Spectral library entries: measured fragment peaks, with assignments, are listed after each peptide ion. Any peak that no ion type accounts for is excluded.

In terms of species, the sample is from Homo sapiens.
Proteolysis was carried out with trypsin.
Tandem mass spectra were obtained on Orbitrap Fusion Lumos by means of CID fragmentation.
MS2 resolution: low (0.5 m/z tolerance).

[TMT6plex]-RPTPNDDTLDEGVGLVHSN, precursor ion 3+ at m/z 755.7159
339.14	9	y(3)-H2O
357.12	16	y(3)
513.27	27	b(7)++
513.87	23	y(10)++
620.57	13	b(9)++
626.27	9	y(6)
678.19	97	b(10)++ or y(13)++
681.28	7	b(4)
683.05	91	b(17)+++
712.05	77	b(18)+++
742.69	19	b(11)++
771.14	20	b(12)++
782.47	7	y(8)
820.32	12	b(13)++
849.30	59	b(14)++
891.87	11	y(17)++
905.93	100	b(15)++
911.46	10	y(9)
954.86	14	b(16)++
1026.49	7	y(10)
1240.61	5	y(12)
1355.65	5	y(13)
Posterior probability: 0.99

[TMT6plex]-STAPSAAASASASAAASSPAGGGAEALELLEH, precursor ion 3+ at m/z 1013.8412
398.18	4	y(3)
489.31	10	b(3)
511.28	5	y(4)
640.29	8	y(5)
682.44	4	y(14)++
716.42	67	a(6) or b(15)++
743.04	4	b(16)-H2O++
744.37	4	b(6)
751.94	65	b(16)++
753.40	7	y(6)
786.42	16	b(17)-H2O++
795.47	21	b(17)++
815.48	7	b(7)
824.46	6	y(7)
829.97	38	b(18)-H2O++
886.53	9	b(8)
953.47	6	y(8)
973.53	4	b(9)
980.01	6	b(22)++
1044.53	13	b(10)
1081.46	9	y(10)
1108.58	4	b(25)++
1131.56	5	b(11)
1138.60	9	y(11)
1144.20	4	b(26)++
1195.58	14	y(12)
1200.65	12	b(27)++
1202.57	7	b(12)
1312.71	4	b(29)-H2O++
1321.57	12	b(29)++
1360.58	6	b(14)
1363.68	100	y(14)
1364.64	25	y(14) isotope
1378.34	7	b(30)++
1431.68	9	b(15)
1450.69	29	y(15)
1451.65	5	y(15) isotope
1537.72	15	y(16)
1538.72	4	y(16) isotope
1589.72	6	b(17)
1608.71	6	y(17)
1676.80	6	b(18)
Posterior probability: 0.99

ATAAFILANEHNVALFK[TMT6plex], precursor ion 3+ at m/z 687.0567
376.31	49	y(1)
377.28	11	y(1) isotope
523.36	99	y(2)
524.32	41	y(2) isotope
529.42	5	y(7)++
557.37	5	b(6)-H2O
627.64	12	b(12)++
636.43	42	y(3)
651.21	22	y(9)++
676.70	11	b(13)++
707.48	31	y(4)
712.74	100	b(14)++
733.99	8	y(11)-H2O++
741.52	4	b(8)-H2O
742.78	9	y(11)++
759.58	10	b(8)
768.85	18	b(15)++
873.53	16	b(9)
Posterior probability: 0.99